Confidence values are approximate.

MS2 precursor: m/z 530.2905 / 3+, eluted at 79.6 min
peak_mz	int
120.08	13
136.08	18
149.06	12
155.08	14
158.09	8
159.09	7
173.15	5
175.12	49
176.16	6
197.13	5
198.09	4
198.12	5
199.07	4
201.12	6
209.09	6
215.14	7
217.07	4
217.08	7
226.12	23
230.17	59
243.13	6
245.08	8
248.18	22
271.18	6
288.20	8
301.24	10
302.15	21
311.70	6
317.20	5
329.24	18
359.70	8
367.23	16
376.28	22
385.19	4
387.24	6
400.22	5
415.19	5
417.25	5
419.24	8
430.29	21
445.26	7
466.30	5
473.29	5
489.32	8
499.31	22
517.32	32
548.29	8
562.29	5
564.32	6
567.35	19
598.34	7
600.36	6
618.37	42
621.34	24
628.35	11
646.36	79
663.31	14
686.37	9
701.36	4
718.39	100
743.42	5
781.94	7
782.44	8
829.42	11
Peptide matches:
1. [TMT6plex]-VTSEPQPGFLER 98%
Mods: a TMT 6/10/11-plex tag on the N-terminus
Formula: C68[13C]4H114N17[15N]O22
Calculated monoisotopic mass: 1587.8460 Da
Share of listed intensity explained: 69%
Cleavages seen: 10 of 11
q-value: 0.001
Protein: Transmembrane protein 43 (Tmem43, Q9DBS1)
Protein positions: 17-28
Marked peaks: {"imm F": 120.08, "internal PG": 155.08, "y1-NH3": 158.09, "y1": 175.12, "internal PQ-CO": 198.12, "internal SE-H2O": 199.07, "internal LE-CO": 215.14, "internal SE": 217.08, "internal PQ": 226.12, "tag ion": 230.17, "internal LE": 243.13, "a1": 301.24, "internal PGF": 302.15, "b1": 329.24, "y6++": 359.70, "y3-NH3": 400.22, "y3": 417.25, "b2": 430.29, "a3": 489.32, "b3-H2O": 499.31, "b3": 517.32, "y4": 564.32, "a4": 618.37, "y5": 621.34, "b4-H2O": 628.35, "b4": 646.36, "y6-NH3": 701.36, "y6": 718.39, "b5": 743.42, "y7-NH3": 829.42}

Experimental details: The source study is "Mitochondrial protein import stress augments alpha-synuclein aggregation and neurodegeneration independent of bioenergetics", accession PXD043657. Derived from Mus musculus. Experimental condition: material: spinal cord, Triton X-100 insoluble fraction; extract: 0.5% Triton X-100 insoluble fraction. The digestion used trypsin. Spectra from Orbitrap Fusion Lumos.